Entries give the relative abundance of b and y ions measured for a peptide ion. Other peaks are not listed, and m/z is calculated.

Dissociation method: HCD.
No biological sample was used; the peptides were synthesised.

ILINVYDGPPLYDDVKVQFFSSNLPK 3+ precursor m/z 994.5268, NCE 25
147.1128	36	y1
227.1754	663	b2
244.1656	176	y2
340.2595	114	b3
357.2496	26	y3
454.3024	218	b4
553.3708	256	b5
558.3246	31	y5
645.3566	53	y6
647.8613	47	y11^2
697.3956	58	y12^2
716.4341	53	b6
754.9090	37	y13^2
792.4250	33	y7
831.4611	71	b7
888.4825	49	b8
893.9542	49	y15^2
939.4935	79	y8
999.0226	89	y17^2
1047.5490	492	y18^2
1067.5520	117	y9
1076.0597	653	y19^2
1133.5731	485	y20^2
1166.6205	63	y10
1215.1049	999	y21^2
1256.1439	34	b22^2
1264.6390	192	y22^2
1321.6605	297	y23^2
1378.2025	71	y24^2

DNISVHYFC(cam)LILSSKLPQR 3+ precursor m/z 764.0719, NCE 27
175.1190	250	y1
230.0771	611	b2
343.1612	158	b3
400.2303	372	y3
408.2403	284	y7^2
464.7823	240	y8^2
513.3143	360	y4
521.3244	152	y9^2
625.2872	219	b10^2
681.8292	165	b11^2
728.4413	306	y6
812.9476	250	y13^2
815.4734	990	y7
881.4771	999	y14^2
928.5574	693	y8
931.0113	284	y15^2
974.5273	841	y16^2
1031.0693	148	y17^2
1041.6415	205	y9
1136.4829	230	b9
1249.5670	532	b10
1362.6511	262	b11

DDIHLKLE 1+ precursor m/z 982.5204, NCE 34
148.0604	8	y1
231.0612	6	b2
261.1445	22	y2
344.1452	10	b3
389.2395	118	y3
481.2041	999	b4
502.3235	57	y4
594.2882	372	b5
639.3824	89	y5
722.3832	119	b6
752.4665	55	y6
835.4672	105	b7
867.4935	11	y7

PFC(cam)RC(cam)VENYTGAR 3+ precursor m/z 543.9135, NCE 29
175.1190	198	y1
245.1284	184	b2
303.1775	194	y3
404.2252	366	y4
410.6833	141	b6^2
475.2046	291	b7^2
532.2260	330	b8^2
567.2885	315	y5
613.2908	139	y10^2
681.3315	384	y6
693.3061	777	y11^2
766.8403	999	y12^2
810.3741	164	y7
1063.4448	86	b8

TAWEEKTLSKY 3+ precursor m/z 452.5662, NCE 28
173.0921	299	b2
182.0812	233	y1
310.1761	87	y2
359.1714	29	b3
397.2082	94	y3
434.7424	40	y7^2
488.2140	14	b4
499.2637	118	y8^2
510.2922	45	y4
592.3033	999	y9^2
611.3399	109	y5
627.8219	351	y10^2
739.4349	50	y6
745.3515	14	b6
868.4775	151	y7
997.5201	135	y8

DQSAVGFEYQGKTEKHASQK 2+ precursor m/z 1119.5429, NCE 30
147.1128	34	y1
244.0928	402	b2
275.1714	77	y2
331.1248	238	b3
362.2034	510	y3
402.1619	463	b4
433.2405	487	y4
501.2303	226	b5
558.2518	87	b6
570.2994	680	y5
698.3944	356	y6
702.8651	106	y12^2
705.3203	114	b7
706.3281	39	b13^2
767.3864	106	y13^2
827.4370	116	y7
834.3629	144	b8
840.9207	216	y14^2
869.4314	999	y15^2
918.9656	674	y16^2
928.4847	344	y8
938.9448	187	b17^2
954.4841	360	y17^2
982.4609	170	b18^2
997.4261	67	b9
998.0002	587	y18^2
1046.4901	466	b19^2
1056.5796	106	y9
1062.0294	705	y19^2
1113.6011	570	y10
1125.4847	53	b10
1241.6597	139	y11
1404.7230	232	y12
1411.6488	31	b13
1533.7656	69	y13

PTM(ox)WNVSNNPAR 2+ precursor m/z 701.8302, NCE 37
175.1190	999	y1
199.1077	414	b2
343.2088	500	y3
346.1431	245	b3
457.2518	235	y4
571.2947	284	y5
658.3267	929	y6
757.3951	517	y7
871.4380	522	y8
1057.5173	937	y9